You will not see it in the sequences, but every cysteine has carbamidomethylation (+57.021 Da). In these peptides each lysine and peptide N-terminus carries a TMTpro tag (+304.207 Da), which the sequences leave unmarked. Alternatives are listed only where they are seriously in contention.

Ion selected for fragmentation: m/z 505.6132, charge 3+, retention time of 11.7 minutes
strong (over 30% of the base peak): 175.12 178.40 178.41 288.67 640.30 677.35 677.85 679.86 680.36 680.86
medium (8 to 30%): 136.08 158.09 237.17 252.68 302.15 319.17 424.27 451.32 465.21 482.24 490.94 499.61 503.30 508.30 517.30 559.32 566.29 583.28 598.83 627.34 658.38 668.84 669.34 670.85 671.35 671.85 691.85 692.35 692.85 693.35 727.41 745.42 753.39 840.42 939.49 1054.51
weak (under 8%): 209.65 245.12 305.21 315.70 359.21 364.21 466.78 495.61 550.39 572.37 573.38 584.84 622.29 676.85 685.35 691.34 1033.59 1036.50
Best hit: RDVSLGTYGSR 0.99
Mods: only the fixed ones
Chemical formula: C58[13C]7H108N18[15N]2O21
Calculated mass: 1513.8173 Da
Matched intensity: 39%
Backbone bonds with an ion: 10 of 10
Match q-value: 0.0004
Protein: 182 kDa tankyrase-1-binding protein (TNKS1BP1, Q9C0C2)
Location: 933-943
Taxon: Homo sapiens
Order not shown by the fragments: none
What each peak is: 175.12 [y1]; 319.17 [y3]; 482.24 [y4]; 583.28 [y5]; 640.30 [y6]; 753.39 [y7]; 840.42 [y8]; 939.49 [y9]; 1054.51 [y10]; 288.67 [b2^2]; 466.78 [b6^2]; 1033.59 [b7]; 517.30 [b7^2]; 598.83 [b8^2]; 627.34 [b9^2]; 158.09 [y1-NH3]; 245.12 [y2-NH3]; 302.15 [y3-NH3]; 465.21 [y4-NH3]; 622.29 [y6-H2O]; 1036.50 [y10-H2O]; 559.32 [b2-NH3]; 658.38 [b3-NH3]; 745.42 [b4-NH3]; 508.30 [b7-H2O^2]; 499.61 [parent-H2O^3]; 136.08 [imm. Y]; 305.21 [intact tag]

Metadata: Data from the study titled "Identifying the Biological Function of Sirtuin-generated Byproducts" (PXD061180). The sample was sourced from Homo sapiens. Sample conditions: strain: HCT116; material: cell lysate; extract: soluble fraction after 48-58 °C heat gradient; multiplexed treatments: water control, O-acetyl-ADP-ribose, ADP-ribose, nicotinamide, NAD, AMP (1 mM each). Enzyme used for proteolysis: trypsin. Tandem mass spectra were obtained on Orbitrap Fusion Lumos by means of HCD fragmentation.